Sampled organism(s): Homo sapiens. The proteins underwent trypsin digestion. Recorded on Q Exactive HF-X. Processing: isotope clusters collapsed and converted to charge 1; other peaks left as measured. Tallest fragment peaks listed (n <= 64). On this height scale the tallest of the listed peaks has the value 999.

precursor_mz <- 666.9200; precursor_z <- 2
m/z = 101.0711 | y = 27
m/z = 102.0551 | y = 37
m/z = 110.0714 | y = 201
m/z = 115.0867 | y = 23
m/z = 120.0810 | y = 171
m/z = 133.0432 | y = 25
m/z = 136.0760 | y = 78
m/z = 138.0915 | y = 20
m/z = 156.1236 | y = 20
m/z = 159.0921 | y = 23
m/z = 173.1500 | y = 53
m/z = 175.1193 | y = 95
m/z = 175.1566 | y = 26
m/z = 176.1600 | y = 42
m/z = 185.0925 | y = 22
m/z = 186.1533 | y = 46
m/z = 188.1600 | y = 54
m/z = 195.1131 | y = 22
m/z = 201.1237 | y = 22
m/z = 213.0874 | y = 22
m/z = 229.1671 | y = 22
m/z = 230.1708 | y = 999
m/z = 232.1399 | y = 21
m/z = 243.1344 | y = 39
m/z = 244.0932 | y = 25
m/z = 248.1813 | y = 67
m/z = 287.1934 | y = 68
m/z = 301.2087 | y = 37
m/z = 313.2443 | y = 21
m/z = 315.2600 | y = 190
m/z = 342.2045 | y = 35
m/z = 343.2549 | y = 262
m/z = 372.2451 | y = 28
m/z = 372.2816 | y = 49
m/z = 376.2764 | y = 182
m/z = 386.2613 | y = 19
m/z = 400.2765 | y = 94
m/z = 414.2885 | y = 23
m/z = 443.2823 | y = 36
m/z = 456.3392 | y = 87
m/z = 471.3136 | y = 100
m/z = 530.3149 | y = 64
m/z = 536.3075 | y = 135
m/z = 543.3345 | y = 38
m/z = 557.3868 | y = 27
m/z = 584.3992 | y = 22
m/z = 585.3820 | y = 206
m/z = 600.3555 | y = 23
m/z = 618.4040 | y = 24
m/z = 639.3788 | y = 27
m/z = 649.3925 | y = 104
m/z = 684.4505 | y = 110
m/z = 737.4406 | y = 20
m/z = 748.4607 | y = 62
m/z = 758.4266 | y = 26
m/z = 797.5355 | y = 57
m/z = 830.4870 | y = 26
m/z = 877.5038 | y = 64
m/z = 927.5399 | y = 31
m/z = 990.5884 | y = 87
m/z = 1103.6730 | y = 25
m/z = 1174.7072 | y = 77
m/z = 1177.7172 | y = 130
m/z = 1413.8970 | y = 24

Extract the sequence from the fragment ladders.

With m/z 666.9200 and charge 2+, the precursor has a neutral mass of 1331.825 Da.

The y ions, taken from the C-terminus, build up from water plus a proton (19.018):
y1 376.2764: +357.2586 = K(+229.16)
y2 536.3075: +160.0311 = C(+57.02)
y3 649.3925: +113.0850 = L/I
y4 748.4607: +99.0682 = V
y5 877.5038: +129.0431 = E
y6 990.5884: +113.0846 = L/I
Step from the final y ion to the whole peptide (MH+): 342.24 = L/I with the terminal +229.16

Reading from the N-terminal end, the b series starts at a proton (1.007):
b1 343.2549: +342.2476 = L/I with the terminal +229.16
b2 456.3392: +113.0843 = L/I
b3 585.3820: +129.0428 = E
b4 684.4505: +99.0685 = V
b5 797.5355: +113.0850 = L/I
Last b ion to whole peptide (MH+, less water): 517.29 = tentatively C(+57.02) + K(+229.16), order unknown

Spectrum assigned to [+229.1629]-IIEVLC[+57.0215]K[+229.1629] (calc. 1331.825 Da). The mass differences alone cannot distinguish L from I.

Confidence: high
Labelled peaks:
* 376.28 = y1
* 536.31 = y2
* 649.39 = y3
* 748.46 = y4
* 877.50 = y5
* 990.59 = y6
* 343.25 = b1
* 456.34 = b2
* 585.38 = b3
* 684.45 = b4
* 797.54 = b5
* 315.26 = a1
* 557.39 = a3
* 342.20 = internal IEV
* 102.06 = immonium E
* 133.04 = immonium C(cam)
* 230.17 = cleaved tag